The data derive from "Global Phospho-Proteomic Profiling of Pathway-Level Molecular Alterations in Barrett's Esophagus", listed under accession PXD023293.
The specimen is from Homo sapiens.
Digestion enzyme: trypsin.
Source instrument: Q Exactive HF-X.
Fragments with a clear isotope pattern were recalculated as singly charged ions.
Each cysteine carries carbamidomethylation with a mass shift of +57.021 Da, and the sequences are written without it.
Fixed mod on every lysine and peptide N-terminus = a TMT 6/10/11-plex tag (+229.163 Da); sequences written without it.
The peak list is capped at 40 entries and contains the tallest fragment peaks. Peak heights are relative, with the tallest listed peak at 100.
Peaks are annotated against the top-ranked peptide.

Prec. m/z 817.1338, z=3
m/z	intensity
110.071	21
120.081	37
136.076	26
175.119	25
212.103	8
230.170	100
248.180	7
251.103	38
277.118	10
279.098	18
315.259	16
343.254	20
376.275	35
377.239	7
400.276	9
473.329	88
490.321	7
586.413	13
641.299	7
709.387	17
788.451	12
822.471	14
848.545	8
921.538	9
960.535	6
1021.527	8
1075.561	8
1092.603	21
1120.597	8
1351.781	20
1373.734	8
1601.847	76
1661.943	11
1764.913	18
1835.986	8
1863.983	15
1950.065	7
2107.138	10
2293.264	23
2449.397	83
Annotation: -
Shortlist: no confident match